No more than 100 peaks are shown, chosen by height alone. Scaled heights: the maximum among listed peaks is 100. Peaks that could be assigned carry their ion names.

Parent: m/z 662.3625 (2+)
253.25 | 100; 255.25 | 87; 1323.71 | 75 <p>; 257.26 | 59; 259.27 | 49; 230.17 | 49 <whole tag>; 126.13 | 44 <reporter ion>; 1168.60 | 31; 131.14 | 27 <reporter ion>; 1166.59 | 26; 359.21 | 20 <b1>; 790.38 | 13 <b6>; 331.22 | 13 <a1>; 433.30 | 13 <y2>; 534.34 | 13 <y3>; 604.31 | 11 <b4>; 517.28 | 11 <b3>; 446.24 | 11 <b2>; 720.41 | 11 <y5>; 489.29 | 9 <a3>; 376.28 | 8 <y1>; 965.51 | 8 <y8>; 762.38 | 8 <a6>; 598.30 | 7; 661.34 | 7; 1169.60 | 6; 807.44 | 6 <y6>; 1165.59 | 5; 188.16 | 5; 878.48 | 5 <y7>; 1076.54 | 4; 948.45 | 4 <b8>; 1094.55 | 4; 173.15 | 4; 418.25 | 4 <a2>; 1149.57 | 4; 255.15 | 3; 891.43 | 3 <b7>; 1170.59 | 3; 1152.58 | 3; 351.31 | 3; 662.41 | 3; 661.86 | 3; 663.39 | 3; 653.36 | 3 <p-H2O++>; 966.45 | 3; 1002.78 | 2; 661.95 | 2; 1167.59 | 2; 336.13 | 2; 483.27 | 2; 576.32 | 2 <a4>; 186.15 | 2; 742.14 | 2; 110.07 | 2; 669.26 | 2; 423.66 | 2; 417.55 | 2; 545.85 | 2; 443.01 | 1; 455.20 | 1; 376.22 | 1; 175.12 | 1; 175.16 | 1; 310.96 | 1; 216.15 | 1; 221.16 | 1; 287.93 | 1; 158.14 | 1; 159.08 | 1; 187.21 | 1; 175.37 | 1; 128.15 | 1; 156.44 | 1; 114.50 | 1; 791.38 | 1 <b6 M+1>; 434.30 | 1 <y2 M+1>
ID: [TMT6plex]-ESASGETGK[TMT6plex] [confident, 99%]
Modified residues: a TMT 6/10/11-plex tag on the N-terminus and a TMT 6/10/11-plex tag on K9
Chemical formula: C49[13C]8H96N12[15N]2O21
Error: +1.6 ppm
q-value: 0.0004
From protein: Ran-binding protein 1 c (KIW84_065127, A0A9D4WEG6)
Location: 200-208
Organism: Pisum sativum
Precursor neutral mass: 1322.710 Da
Order not fixed by the main ion series: G5-E6

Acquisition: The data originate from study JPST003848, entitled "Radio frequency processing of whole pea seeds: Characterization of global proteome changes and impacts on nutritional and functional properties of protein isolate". The biological material was derived from Lathyrus oleraceus subsp. oleraceus. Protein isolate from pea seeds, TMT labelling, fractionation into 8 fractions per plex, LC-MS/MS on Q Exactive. Sample conditions: material: seed protein isolate. The proteins underwent trypsin digestion. Measurements were performed with Q Exactive as the instrument.